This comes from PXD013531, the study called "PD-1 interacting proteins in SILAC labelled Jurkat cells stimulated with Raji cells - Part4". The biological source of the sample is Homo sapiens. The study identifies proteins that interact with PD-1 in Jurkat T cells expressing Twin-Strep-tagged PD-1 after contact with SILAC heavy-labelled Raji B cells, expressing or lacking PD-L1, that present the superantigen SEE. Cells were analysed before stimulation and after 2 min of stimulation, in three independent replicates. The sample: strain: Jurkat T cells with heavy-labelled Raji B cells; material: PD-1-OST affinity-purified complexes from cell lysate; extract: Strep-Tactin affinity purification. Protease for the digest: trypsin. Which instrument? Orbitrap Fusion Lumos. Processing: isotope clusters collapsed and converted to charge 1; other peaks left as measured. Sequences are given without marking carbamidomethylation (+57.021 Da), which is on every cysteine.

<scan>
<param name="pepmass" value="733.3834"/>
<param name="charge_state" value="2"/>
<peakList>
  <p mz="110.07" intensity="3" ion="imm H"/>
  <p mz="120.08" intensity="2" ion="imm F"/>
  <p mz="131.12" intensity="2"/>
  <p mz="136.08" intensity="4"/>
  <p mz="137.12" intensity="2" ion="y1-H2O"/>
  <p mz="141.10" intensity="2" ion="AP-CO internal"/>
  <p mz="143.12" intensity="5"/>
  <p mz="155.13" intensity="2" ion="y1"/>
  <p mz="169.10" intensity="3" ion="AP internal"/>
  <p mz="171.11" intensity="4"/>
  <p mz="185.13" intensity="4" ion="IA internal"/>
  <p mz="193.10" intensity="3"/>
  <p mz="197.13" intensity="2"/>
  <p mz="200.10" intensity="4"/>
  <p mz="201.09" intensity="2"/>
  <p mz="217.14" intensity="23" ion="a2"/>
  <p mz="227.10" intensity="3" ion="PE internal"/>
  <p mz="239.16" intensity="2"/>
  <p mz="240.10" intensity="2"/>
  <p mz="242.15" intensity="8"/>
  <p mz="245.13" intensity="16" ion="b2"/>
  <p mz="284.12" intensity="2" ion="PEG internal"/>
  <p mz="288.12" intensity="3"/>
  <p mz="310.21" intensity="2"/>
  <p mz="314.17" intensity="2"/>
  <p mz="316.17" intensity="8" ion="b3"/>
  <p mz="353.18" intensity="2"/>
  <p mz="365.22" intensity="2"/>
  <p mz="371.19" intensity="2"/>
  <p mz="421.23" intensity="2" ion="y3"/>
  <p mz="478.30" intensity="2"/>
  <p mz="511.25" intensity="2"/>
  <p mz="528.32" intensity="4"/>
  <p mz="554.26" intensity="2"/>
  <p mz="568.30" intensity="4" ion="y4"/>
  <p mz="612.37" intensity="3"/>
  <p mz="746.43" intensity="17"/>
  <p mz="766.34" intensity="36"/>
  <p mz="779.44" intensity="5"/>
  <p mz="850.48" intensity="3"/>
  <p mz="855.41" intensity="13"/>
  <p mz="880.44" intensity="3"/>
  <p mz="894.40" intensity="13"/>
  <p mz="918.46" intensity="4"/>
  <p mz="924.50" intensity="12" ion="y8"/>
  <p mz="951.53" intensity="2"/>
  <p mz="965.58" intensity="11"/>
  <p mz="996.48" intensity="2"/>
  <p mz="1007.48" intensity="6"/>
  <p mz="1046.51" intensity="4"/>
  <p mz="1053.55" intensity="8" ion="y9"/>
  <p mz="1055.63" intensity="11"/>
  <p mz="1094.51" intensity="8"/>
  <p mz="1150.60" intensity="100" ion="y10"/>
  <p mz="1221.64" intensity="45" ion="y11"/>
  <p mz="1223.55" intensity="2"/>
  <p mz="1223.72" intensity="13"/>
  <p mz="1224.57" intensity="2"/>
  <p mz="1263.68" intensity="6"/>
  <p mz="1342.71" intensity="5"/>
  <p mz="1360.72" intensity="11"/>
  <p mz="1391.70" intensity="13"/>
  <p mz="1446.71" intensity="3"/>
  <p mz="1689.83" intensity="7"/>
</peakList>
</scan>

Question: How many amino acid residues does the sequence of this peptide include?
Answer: 13 residues long.

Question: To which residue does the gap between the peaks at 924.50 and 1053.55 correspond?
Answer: With a residue mass of 129.04, glutamate (E) matches the gap of 129.05.

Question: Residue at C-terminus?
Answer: Lysine, i.e. K.

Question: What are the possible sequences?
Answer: MIAPEGSLVFHEK(+8) (prob. 0.99)

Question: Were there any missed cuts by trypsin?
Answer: None.

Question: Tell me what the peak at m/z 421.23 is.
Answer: You are looking at y3 at m/z 421.23, which corresponds to the last 3 residues (HEK), charge 1+.